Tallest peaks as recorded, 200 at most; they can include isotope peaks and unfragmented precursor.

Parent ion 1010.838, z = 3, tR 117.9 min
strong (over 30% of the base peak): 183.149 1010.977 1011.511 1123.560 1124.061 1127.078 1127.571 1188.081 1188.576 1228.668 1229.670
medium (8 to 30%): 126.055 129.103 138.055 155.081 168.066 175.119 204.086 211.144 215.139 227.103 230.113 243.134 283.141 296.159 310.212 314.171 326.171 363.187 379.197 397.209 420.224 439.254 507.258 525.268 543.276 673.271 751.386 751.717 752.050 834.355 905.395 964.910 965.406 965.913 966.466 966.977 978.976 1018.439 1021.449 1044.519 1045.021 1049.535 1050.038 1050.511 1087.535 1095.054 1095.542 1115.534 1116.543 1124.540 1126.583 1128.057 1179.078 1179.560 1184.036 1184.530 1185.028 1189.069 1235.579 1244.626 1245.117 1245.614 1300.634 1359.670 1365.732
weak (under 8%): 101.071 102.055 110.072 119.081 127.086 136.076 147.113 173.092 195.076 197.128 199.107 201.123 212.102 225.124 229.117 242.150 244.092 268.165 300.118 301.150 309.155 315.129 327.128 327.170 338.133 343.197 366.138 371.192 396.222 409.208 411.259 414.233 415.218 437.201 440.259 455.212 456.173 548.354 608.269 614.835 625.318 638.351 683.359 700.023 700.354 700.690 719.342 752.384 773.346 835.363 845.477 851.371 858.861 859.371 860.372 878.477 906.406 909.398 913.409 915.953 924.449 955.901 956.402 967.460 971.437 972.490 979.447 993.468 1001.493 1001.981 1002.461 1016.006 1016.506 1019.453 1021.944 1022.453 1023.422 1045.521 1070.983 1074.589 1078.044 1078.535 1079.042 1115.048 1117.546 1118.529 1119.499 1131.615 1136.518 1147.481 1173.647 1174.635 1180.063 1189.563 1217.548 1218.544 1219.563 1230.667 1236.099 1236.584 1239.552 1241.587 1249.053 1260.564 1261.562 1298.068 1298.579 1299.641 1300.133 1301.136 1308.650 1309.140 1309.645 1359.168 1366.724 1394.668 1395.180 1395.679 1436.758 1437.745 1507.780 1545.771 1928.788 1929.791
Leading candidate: ELATQLEGTGVTC[Carbamidomethyl]YAAHPGPVNSELFLR
Match confidence: firm, 99%
Other possibilities: none
Modifications: carbamidomethylation on C13 | Formula: C133H208N36O43S | Bonds covered: 20 of 27 | Taxon: Mus musculus | Precursor neutral mass: 3029.492 Da | Stretches of unproven order: E1-L2, C13-Y14, P20-V21, N22-E24, L25-L27
Peak annotations: 175.119: y1, 548.354: y4, 878.477: y7, 1074.589: y9, 1131.615: y10, 1228.668: y11, 614.835: y11^2+, 1365.732: y12, 683.359: y12^2+, 1436.758: y13, 1507.780: y14, 915.953: y16^2+, 966.466: y17^2+, 1016.006: y18^2+, 1044.519: y19^2+, 1095.054: y20^2+, 1123.560: y21^2+, 1188.081: y22^2+, 1244.626: y23^2+, 1308.650: y24^2+, 1359.168: y25^2+, 1394.668: y26^2+, 243.134: b2, 314.171: b3, 415.218: b4, 543.276: b5, 978.976: b19^2+, 1115.048: y21-17^2+, 1179.078: y22-18^2+, 1179.560: y22-17^2+, 1236.099: y23-17^2+, 1299.641: y24-18^2+, 1300.133: y24-17^2+, 225.124: b2-18, 296.159: b3-18, 397.209: b4-18, 525.268: b5-18, 638.351: b6-18, 102.055: a1, 215.139: a2, 127.086: int PG-28, 155.081: int PG, 173.092: int AT, 197.128: int PV, 201.123: int VT, 212.102: int TQ-18, 230.113: int TQ, 242.150: int QL, 283.141: int ATQ-18, 301.150: int ATQ, 343.197: int TQL, 371.192: int QLE, 414.233: int LATQ, 101.071: imm(Q), 110.072: imm(H), 136.076: imm(Y), 1016.506: y18^2+ iso1, 1045.021: y19^2+ iso1, 1045.521: y19^2+ iso2, 1124.061: y21^2+ iso1, 1180.063: y22-17^2+ iso1, 1188.576: y22^2+ iso1, 1189.069: y22^2+ iso2, 1189.563: y22^2+ iso3, 1229.670: y11 iso1, 1230.667: y11 iso2, 1245.117: y23^2+ iso1, 1245.614: y23^2+ iso2, 1300.634: y24-17^2+ iso1, 1301.136: y24-17^2+ iso2, 1359.670: y25^2+ iso1, 1366.724: y12 iso1, 1395.180: y26^2+ iso1, 1395.679: y26^2+ iso2

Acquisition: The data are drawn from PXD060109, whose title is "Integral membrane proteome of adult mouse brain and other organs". The sample under study is from Mus musculus. Label-free quantitative proteomics of integral membrane fractions from brain and other organs of adult wild-type mice, used to compare the abundance of calcium transport systems (PMCA, NCX, SERCA) across tissues. There is one run per tissue. Sample conditions: genotype: wild type; material: kidney; extract: integral membrane fraction (carbonate-extracted); time: adult. Proteolytic enzyme: trypsin.